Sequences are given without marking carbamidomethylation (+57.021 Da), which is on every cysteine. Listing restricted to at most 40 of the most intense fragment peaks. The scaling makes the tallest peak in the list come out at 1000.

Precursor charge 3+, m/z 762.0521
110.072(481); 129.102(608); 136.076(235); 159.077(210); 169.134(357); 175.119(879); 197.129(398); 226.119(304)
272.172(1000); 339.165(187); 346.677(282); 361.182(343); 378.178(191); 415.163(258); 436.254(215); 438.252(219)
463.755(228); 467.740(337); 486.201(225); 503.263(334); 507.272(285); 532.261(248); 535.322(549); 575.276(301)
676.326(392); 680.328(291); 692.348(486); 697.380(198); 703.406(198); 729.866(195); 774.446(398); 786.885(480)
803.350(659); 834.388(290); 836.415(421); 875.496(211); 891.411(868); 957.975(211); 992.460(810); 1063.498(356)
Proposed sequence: VPAGPIPAATSSATATGASTSSEPR (98%)
Modified residues: none
Calculated monoisotopic mass: 2283.1343 Da
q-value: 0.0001
Source protein: Mannose-P-dolichol utilization defect 1 protein homolog (NCU08363, Q7SGQ2)
Protein's organism: Neurospora crassa
Measured neutral mass: 2283.134 Da
Order not fixed by the main ion series: V1-P2, A3-I6, P7-A8, S11-T14, A18-S19, S21-E23
Peak assignments: 159.077 SA internal, 169.134 a2, 175.119 y1, 197.129 b2, 226.119 PAG internal, 272.172 y2, 436.254 PAGPI internal, 532.261 y11^2, 535.322 b6, 575.276 y5, 676.326 y6, 703.406 b8, 774.446 b9, 834.388 y8, 875.496 b10, 891.411 y9, 992.460 y10, 1063.498 y11

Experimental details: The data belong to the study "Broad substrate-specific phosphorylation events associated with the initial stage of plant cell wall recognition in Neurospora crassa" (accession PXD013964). Source species: Neurospora crassa. Conditions of this sample: strain: FGSC 2489; genotype: wild type; medium: Vogel's salts, pre-grown on 2% sucrose; treatment: glucomannodextrins; dose: 2 mM; time: 2 minute. Proteins were subjected to digestion with trypsin. Tandem mass spectra were obtained on Q Exactive.